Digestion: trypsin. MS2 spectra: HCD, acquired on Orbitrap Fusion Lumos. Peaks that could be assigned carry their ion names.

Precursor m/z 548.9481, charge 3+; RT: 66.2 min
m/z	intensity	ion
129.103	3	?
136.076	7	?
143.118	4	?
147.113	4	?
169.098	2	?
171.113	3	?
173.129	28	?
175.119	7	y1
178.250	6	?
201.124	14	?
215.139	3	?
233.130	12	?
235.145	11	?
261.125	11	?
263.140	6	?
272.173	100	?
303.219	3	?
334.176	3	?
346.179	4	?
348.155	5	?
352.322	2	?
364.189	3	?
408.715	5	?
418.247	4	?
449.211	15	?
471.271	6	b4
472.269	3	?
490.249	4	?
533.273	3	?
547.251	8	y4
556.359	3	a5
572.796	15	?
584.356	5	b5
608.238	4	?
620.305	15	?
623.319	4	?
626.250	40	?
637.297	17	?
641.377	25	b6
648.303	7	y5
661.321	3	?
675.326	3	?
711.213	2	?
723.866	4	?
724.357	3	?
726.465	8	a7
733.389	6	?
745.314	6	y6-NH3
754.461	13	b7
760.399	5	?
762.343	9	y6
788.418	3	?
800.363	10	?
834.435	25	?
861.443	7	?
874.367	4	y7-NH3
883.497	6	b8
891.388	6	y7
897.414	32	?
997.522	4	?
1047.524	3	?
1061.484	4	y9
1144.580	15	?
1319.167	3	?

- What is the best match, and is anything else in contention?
  RLNSIGLENTEENR (firm, 99%)

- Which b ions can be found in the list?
  b4, b5, b6, b7 and b8.

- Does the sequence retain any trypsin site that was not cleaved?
  It contains 1, located after R1.

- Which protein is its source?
  Fructose-bisphosphate aldolase 1 (aldo-1, P54216), residues 43 to 56.

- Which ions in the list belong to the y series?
  y1, y4, y5, y6, y7 and y9.